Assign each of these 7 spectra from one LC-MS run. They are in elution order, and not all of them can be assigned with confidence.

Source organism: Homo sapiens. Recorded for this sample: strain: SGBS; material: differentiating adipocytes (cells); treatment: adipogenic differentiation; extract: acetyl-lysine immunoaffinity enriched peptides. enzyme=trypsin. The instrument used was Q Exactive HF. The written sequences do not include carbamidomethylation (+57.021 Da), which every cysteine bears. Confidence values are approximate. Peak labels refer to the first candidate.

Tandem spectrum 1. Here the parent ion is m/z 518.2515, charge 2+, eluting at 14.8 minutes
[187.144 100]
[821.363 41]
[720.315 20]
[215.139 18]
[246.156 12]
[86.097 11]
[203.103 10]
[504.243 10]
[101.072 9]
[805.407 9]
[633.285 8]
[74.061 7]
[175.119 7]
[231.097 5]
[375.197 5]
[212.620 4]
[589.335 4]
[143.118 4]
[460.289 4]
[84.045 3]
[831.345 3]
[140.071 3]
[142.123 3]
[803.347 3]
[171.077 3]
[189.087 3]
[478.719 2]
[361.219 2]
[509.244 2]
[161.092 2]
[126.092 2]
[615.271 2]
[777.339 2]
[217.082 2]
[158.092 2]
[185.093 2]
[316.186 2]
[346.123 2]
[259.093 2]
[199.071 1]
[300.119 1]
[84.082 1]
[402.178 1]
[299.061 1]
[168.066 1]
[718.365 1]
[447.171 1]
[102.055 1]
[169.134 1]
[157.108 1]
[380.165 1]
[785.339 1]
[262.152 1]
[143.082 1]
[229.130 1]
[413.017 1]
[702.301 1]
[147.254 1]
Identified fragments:
175.12  y1 +R
246.16  y2 +A
375.20  y3 +E
504.24  y4 +E
633.29  y5 +E
720.32  y6 +S
821.36  y7 +T
215.14  b2 +TL
316.19  b3 +T
157.11  y1-H2O
158.09  y1-NH3
229.13  y2-NH3
615.27  y5-H2O
702.30  y6-H2O
803.35  y7-H2O
402.18  y7-H2O^2
74.06  a1
187.14  a2
509.24  precursor-H2O^2
161.09  internal TS-CO
171.08  internal TS-H2O
189.09  internal TS
199.07  internal SE-H2O
217.08  internal SE
231.10  internal EE-CO
259.09  internal EE
346.12  internal SEE
447.17  internal TSEE
84.05  E-H2O immonium
86.10  L/I immonium
102.06  E immonium
Possible identities:
  TLTSEEEAR, probability 99%
Molecular formula: C41H70N12O19 | Calculated mass: 1034.4880 Da | Cleavages seen: 7 of 8 | Specificity: one end was not made by the enzyme

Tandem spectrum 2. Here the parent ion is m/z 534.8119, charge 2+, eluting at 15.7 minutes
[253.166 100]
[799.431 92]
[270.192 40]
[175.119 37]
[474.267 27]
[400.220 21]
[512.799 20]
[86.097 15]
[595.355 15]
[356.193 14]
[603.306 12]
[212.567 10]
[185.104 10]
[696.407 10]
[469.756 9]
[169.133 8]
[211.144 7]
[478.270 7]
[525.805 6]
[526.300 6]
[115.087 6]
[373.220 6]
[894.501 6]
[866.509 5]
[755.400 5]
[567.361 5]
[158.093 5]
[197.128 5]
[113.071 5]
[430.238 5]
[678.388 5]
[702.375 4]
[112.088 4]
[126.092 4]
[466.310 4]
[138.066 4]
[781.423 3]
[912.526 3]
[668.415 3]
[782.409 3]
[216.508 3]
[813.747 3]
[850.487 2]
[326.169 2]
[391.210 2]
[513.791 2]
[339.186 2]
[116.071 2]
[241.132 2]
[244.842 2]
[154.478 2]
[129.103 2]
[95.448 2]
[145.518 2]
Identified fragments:
175.12  y1 +R
474.27  y4 +EGL
603.31  y5 +E
702.38  y6 +V
799.43  y7 +P
400.22  y7^2
912.53  y8 +L
270.19  b2 +RL
466.31  b4 +PV
595.36  b5 +E
781.42  b7 +EG
391.21  b7^2
894.50  b8 +L
158.09  y1-NH3
782.41  y7-NH3
253.17  b2-NH3
567.36  a5
866.51  a8
525.81  precursor-H2O^2
526.30  precursor-NH3^2
169.13  internal PV-CO
197.13  internal PV
211.14  internal LP
326.17  internal PVE
86.10  L/I immonium
112.09  R-NH3 immonium
Possible identities:
  RLPVEEGLR, probability 50%
  RPLVEEGLR, probability 25%
  something unlisted, probability 25%

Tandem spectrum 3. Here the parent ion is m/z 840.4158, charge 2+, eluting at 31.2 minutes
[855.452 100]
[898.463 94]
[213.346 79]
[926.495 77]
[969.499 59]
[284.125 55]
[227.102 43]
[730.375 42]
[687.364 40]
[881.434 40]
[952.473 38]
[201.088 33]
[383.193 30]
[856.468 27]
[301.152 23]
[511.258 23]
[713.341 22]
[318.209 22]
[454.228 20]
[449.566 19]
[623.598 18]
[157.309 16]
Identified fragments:
318.21  y2 +K(+43.01)K
730.38  y6
898.46  y8 +PA
969.50  y9 +A
201.09  b2 +AE
713.34  y6-NH3
881.43  y8-NH3
952.47  y9-NH3
284.13  internal GPE
383.19  internal PEGV
454.23  internal PEGVA
Possible identities:
  AEAGPEGVAPAPEGEK(+43.01)K, probability 35%
  something unlisted, probability 65%

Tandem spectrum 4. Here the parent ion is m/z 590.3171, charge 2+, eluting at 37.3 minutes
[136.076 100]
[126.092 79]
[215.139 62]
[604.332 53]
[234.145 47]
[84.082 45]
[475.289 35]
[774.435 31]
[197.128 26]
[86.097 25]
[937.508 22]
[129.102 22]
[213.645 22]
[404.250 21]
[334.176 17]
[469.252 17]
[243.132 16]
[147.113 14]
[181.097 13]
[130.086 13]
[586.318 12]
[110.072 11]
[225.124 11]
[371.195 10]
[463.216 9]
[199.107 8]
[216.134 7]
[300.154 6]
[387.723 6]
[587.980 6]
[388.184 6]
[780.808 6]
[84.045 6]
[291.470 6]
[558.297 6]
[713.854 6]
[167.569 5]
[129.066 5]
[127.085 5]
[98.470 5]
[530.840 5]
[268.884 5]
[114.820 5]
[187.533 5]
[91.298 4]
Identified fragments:
147.11  y1 +K
234.15  y2 +S
404.25  y4 +GI
475.29  y5 +A
604.33  y6 +E
774.44  y7 +K(+42.01)
387.72  y7^2
937.51  y8 +Y
469.25  y8^2
243.13  b2 +EL
129.10  y1-H2O
130.09  y1-NH3
216.13  y2-H2O
586.32  y6-H2O
225.12  b2-H2O
388.18  b3-H2O
558.30  b4-H2O
215.14  a2
129.07  internal AG
300.15  internal K(+42.01)E
334.18  internal YK(+42.01)
371.20  internal K(+42.01)EA
463.22  internal YK(+42.01)E
84.05  E-H2O immonium
84.08  K-NH3 immonium
86.10  L/I immonium
126.09  K(ac)-NH3 immonium
136.08  Y immonium
Possible identities:
  ELYK(+42.01)EAGISK, probability 99%
Molecular formula: C53H86N12O18 | Calculated mass: 1178.6183 Da | Cleavages seen: 7 of 9 | Specificity: one end was not made by the enzyme

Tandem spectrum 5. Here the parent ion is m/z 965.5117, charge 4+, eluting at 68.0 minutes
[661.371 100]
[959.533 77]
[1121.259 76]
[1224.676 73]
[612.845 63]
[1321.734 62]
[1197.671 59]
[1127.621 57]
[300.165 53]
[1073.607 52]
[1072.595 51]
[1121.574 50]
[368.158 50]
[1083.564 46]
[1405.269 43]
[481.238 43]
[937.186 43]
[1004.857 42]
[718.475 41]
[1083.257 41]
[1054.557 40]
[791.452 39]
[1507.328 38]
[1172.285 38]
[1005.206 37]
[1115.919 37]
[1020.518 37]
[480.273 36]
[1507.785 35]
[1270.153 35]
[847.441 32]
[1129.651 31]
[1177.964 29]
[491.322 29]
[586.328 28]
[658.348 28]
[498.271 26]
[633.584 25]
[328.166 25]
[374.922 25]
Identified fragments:
791.45  y7
959.53  y9 +PA
480.27  y9^2
1127.62  y11 +PA
1224.68  y12 +P
612.85  y12^2
1321.73  y13 +P
661.37  y13^2
1072.60  y20^2
1197.67  y22^2 +HI
1405.27  y27^2
937.19  y27^3
1507.33  y29^2 +GF
1005.21  y29^3
1083.26  y31^3 +SF
1121.26  y32^3 +N
1177.96  y34^3 +GI
328.17  b4
498.27  b6 +GI
368.16  b5-NH3
481.24  b6-NH3
300.17  a4
Possible identities:
  GGNVGINSFGFGGSN(+0.98)VHIILRPNTQPPPAPAPHATLPR, probability 25%
  GGNVGINSFGFGGSNVHIILRPN(+0.98)TQPPPAPAPHATLPR, probability 20%
  GGNVGINSFGFGGSNVHIILRPNTQPPPAPAPHATLPR at M+1, probability 10%
  GGNVGIN(+0.98)SFGFGGSNVHIILRPNTQPPPAPAPHATLPR, probability 10%
  something unlisted, probability 35%

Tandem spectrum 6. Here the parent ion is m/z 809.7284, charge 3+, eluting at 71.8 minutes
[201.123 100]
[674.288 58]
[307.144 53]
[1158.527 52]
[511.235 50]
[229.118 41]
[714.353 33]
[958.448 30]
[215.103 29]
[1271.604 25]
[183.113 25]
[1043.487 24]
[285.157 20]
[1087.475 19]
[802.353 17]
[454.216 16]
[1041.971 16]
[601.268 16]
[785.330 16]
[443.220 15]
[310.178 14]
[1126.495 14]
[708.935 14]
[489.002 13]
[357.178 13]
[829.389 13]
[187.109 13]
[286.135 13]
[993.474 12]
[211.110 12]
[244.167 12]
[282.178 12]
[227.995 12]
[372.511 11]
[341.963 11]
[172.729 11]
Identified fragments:
307.14  y2 +CK
454.22  y3 +F
511.24  y4 +G
674.29  y5 +Y
802.35  y6 +Q
958.45  y7 +K(+27.99)
1087.48  y8 +E
1158.53  y9 +A
1271.60  y10 +L
229.12  b2 +EV
443.22  b4 +VD
1043.49  b9
785.33  y6-NH3
1041.97  y17-NH3^2
211.11  b2-H2O
310.18  b3-H2O
201.12  a2
187.11  internal VD-CO
215.10  internal VD
285.16  internal K(+27.99)Q
357.18  internal AEK(+27.99)
Possible identities:
  EVVDPTKCNLLAEK(+27.99)QYGFCK, probability 90%
Molecular formula: C106H167N27O34S2 | Calculated mass: 2426.1610 Da | Cleavages seen: 12 of 19

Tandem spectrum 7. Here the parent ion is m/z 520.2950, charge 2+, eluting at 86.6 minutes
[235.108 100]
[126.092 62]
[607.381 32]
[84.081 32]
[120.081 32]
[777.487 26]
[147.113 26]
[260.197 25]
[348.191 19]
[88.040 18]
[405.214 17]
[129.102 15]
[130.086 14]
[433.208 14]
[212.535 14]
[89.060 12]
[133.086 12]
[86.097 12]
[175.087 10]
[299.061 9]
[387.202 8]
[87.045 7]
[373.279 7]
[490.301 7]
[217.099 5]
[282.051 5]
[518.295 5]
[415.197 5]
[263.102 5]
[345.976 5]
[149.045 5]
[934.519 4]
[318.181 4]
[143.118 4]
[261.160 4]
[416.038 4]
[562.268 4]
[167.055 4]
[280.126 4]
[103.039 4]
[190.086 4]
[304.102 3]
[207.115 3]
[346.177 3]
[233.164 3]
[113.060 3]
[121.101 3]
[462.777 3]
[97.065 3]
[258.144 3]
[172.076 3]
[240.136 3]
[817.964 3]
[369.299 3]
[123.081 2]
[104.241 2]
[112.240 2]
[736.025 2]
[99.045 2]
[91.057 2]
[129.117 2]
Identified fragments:
147.11  y1 +K
260.20  y2 +L
373.28  y3 +L
607.38  y5 +SF
777.49  y6 +K(+42.01)
462.78  y7^2 +F
263.10  b2 +DF
433.21  b3 +K(+42.01)
129.10  y1-H2O
130.09  y1-NH3
415.20  b3-H2O
88.04  a1
235.11  a2
405.21  a3
233.16  internal FL-CO
240.14  internal K(+42.01)S-H2O
258.14  internal K(+42.01)S
261.16  internal FL
318.18  internal FK(+42.01)
348.19  internal SFL
518.30  internal K(+42.01)SFL
84.08  K-NH3 immonium
86.10  L/I immonium
120.08  F immonium
126.09  K(ac)-NH3 immonium
143.12  K(ac) immonium
Possible identities:
  DFK(+42.01)SFLLK, probability 99%
Molecular formula: C51H78N10O13 | Calculated mass: 1038.5750 Da | Cleavages seen: 6 of 7 | Specificity: one end was not made by the enzyme